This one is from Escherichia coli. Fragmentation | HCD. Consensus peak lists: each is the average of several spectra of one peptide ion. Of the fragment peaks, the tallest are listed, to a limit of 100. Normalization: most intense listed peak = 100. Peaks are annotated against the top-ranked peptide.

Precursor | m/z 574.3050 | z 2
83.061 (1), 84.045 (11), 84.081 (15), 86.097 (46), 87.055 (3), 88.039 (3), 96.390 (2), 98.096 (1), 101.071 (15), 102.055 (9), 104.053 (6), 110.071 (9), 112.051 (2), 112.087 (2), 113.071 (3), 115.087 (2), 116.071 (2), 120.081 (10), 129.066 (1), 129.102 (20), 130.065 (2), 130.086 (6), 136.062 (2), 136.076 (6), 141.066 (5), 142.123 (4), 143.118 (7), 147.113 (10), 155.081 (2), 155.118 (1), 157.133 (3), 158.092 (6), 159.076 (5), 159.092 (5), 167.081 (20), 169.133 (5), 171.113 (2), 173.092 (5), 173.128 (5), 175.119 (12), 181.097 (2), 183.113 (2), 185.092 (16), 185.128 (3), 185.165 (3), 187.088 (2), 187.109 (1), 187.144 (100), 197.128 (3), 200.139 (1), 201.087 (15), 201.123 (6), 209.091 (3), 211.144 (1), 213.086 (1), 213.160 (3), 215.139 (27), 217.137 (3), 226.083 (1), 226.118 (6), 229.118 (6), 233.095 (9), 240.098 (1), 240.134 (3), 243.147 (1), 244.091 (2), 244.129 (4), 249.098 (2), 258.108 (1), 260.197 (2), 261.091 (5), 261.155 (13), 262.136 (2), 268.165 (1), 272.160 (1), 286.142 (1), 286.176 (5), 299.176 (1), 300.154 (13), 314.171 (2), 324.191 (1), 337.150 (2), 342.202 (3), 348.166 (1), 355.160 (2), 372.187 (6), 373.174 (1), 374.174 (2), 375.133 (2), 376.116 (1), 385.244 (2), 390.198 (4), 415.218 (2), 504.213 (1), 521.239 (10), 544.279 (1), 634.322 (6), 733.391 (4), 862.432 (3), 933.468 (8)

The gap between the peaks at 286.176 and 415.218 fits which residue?
The difference is 129.042, which corresponds to glutamate (E), residue mass 129.043.

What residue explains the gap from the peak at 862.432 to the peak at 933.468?
The gap comes to 71.036. The residue that fits is alanine (A), residue mass 71.037.

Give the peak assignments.
- y1 +K, 147.11
- y2 +N, 261.16
- y3 +E, 390.20
- y4 +M, 521.24
- y5 +I, 634.32
- y6 +V, 733.39
- y7 +E, 862.43
- y8 +A, 933.47
- b2 +TL, 215.14
- b3 +A, 286.18
- b4 +E, 415.22
- y1-18, 129.10
- y1-17, 130.09
- y2-18, 243.15
- y2-17, 244.13
- y3-18, 372.19
- y3-17, 373.17
- y4-17, 504.21
- b2-18, 197.13
- b3-18, 268.17
- a2, 187.14
- internal LA-28, 157.13
- internal AE-28, 173.09
- internal LA, 185.13
- internal VI-28, 185.17
- internal AE, 201.09
- internal EV-28, 201.12
- internal VI, 213.16
- internal EN-18, 226.08
- internal EV, 229.12
- internal ME-28, 233.10
- internal EN, 244.09
- internal ME, 261.09
- internal AEV, 300.15
- internal LAE, 314.17
- internal EVI-18, 324.19
- internal EVI, 342.20
- internal IME, 374.17
- internal MEN, 375.13
- Imm-E-18, 84.05
- Imm-K-17, 84.08
- Imm-L/I, 86.10
- Imm-N, 87.06
- Imm-E, 102.06
- Imm-M, 104.05

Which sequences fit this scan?
TLAEVIMENK
Conf.: 0.99